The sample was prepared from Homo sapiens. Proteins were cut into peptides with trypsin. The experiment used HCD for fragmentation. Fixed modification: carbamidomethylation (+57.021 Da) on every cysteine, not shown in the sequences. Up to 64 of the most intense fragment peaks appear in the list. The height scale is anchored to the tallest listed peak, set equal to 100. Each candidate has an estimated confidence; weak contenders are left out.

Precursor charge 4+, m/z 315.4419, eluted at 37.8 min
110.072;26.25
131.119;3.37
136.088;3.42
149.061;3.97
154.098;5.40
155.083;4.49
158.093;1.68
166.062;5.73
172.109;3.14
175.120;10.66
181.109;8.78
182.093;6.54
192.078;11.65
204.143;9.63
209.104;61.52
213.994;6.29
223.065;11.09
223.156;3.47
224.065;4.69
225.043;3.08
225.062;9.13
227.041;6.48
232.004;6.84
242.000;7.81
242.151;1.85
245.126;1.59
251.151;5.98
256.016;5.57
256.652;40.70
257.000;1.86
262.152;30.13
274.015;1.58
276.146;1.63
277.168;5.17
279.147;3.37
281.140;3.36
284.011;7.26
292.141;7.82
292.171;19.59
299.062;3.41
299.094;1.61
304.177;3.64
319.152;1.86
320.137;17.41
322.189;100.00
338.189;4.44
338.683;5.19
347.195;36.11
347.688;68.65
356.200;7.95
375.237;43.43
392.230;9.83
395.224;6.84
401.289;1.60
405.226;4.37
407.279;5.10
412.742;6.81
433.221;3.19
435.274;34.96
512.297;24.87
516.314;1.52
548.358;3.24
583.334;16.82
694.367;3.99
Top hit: AHLLLQAHLSR, 0.99
Modifications: none; Molecular formula: C56H95N19O14; Calculated monoisotopic mass: 1257.7306 Da; Mass error: +6.3 ppm; Matched intensity: 73%; Bond coverage: 9 of 10; From protein: Activating signal cointegrator 1 complex subunit 3 (ASCC3, Q8N3C0); Protein positions: 1891-1901; Protein's organism: Homo sapiens; Order not shown by the fragments: A1-H2
Explained peaks:
| m/z | ion |
|---|---|
| 175.120 | y1 +R |
| 262.152 | y2 +S |
| 375.237 | y3 +L |
| 512.297 | y4 +H |
| 256.652 | y4^2 |
| 583.334 | y5 +A |
| 292.171 | y5^2 |
| 356.200 | y6^2 +Q |
| 412.742 | y7^2 +L |
| 209.104 | b2 +AH |
| 322.189 | b3 +L |
| 435.274 | b4 +L |
| 548.358 | b5 +L |
| 158.093 | y1-NH3 |
| 245.126 | y2-NH3 |
| 694.367 | y6-NH3 |
| 347.195 | y6-H2O^2 |
| 347.688 | y6-NH3^2 |
| 304.177 | b3-H2O |
| 181.109 | a2 |
| 407.279 | a4 |
| 223.156 | int(HL-CO) |
| 242.151 | int(LQ) |
| 251.151 | int(HL) |
| 110.072 | H immonium |